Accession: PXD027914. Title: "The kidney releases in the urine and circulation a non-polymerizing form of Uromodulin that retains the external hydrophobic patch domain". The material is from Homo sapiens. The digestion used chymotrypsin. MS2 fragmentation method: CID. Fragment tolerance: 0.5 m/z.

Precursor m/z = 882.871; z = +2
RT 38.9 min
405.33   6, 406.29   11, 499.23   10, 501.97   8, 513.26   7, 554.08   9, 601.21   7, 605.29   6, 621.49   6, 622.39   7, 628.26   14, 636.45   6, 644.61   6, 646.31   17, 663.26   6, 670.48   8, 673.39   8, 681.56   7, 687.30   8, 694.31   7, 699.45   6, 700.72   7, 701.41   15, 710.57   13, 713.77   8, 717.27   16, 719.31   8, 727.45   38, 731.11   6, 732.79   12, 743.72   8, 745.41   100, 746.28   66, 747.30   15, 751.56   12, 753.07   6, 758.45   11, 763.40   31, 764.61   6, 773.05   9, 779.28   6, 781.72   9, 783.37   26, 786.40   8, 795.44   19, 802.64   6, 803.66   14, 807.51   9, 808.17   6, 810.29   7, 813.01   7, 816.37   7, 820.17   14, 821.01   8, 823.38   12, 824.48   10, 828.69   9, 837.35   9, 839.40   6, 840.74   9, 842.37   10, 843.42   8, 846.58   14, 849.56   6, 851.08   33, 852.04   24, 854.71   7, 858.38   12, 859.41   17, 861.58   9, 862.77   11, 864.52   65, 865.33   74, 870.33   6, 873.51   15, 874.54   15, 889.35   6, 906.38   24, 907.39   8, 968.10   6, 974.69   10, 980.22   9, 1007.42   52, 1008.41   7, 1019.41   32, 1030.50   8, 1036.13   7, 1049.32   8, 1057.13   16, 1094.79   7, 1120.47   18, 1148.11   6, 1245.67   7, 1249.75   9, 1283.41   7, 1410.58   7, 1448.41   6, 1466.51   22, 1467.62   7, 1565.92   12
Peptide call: AQVGC[+57.0215]EITC[+57.0215]PENSHY
Conf.: 99%
Mods: carbamidomethylation on C5 and carbamidomethylation on C9 | Molecular formula: C72H109N21O27S2 | Theoretical neutral mass: 1763.7243 Da | Bonds covered: 7 of 14 | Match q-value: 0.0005 | From protein: IgGFc-binding protein (FCGBP, Q9Y6R7) | Peptide ends: one end was not made by the enzyme | Order not fixed by the main ion series: A1-V3, G4-E6, P10-E11, S13-Y15
Explained peaks: y3 406.29 | b5-NH3 499.23 | b6-NH3 628.26 | b7 758.45 | y13++ or b14-H2O++ 783.37 | b8-NH3 842.37 | b8 859.41 | y7-NH3 889.35 | y7 906.38 | y7 M+1 907.39 | y8 1007.42 | y8 M+1 1008.41 | b9 1019.41 | y9 1120.47 | b11 1245.67 | y12 1466.51 | y12 M+1 1467.62